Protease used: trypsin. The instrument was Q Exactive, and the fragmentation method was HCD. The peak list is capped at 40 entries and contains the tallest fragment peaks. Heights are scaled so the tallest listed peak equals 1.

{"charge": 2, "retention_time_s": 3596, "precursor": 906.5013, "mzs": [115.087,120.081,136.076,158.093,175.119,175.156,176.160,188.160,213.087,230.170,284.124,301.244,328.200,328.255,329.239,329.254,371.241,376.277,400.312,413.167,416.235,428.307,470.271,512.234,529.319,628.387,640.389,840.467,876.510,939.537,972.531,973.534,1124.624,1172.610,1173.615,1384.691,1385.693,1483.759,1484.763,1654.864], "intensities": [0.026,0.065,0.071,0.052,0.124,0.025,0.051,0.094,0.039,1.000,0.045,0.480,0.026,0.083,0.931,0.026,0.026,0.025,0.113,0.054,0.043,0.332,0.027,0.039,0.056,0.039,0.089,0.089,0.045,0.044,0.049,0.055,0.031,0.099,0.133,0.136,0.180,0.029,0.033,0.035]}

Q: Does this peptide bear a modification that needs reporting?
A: Reportable modification: yes; a TMT 6/10/11-plex tag on the N-terminus.

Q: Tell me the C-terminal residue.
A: Arginine, i.e. R.

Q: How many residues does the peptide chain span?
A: Residue count: 14.

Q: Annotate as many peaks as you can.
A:
120.081	imm. F
136.076	imm. Y
158.093	y1-17
175.119	y1
213.087	int(PD)
230.170	whole tag
284.124	int(PDA)
301.244	a1
328.200	y3-17
329.239	b1
400.312	a2
413.167	int(PDAE)
428.307	b2
512.234	int(PDAEV)
640.389	b4
840.467	b6
939.537	b7
972.531	y8
973.534	y8+i
1172.610	y10
1173.615	y10+i
1384.691	y12
1385.693	y12+i
1483.759	y13
1484.763	y13+i

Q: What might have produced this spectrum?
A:
- [TMT6plex]-VVPDAEVYAFFGLR | 99%